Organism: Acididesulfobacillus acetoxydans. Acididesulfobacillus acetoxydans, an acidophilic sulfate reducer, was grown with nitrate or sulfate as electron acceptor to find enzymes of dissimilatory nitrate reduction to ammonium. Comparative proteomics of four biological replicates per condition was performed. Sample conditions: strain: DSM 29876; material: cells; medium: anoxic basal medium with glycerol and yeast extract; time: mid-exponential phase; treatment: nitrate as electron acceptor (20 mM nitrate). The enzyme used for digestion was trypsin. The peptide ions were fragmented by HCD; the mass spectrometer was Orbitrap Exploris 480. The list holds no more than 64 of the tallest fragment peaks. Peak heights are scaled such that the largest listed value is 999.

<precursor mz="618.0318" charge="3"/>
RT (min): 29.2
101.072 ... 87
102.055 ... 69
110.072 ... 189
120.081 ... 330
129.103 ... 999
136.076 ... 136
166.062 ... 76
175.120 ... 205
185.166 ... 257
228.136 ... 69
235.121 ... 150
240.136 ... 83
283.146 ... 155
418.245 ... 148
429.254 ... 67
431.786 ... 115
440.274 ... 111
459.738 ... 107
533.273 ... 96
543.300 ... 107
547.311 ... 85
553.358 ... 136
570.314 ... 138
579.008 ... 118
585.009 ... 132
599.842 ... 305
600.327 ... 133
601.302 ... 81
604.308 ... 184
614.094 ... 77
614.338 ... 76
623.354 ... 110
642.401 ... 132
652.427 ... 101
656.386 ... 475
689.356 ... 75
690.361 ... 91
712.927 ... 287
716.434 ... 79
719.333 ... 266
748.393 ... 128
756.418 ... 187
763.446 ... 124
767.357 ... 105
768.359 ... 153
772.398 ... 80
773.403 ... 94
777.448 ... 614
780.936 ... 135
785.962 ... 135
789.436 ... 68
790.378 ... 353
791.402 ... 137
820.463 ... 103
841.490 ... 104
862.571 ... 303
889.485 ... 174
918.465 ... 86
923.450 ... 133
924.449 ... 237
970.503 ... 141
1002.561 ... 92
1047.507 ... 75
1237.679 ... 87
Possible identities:
#1 LVKPAFLINSIVHTN(+0.98)GK (unlikely)
#2 LVKPAFLIN(+0.98)SIVHTNGK (unlikely)
#3 SPIWRGGGVVFAPKPRK (unlikely)
Neutral mass: 1851.074 Da
Labelled peaks (best match): 110.072 [immonium H], 120.081 [immonium F], 129.103 [y1-H2O], 185.166 [a2], 547.311 [y15+++], 756.418 [y14++], 820.463 [y15++], 970.503 [y9]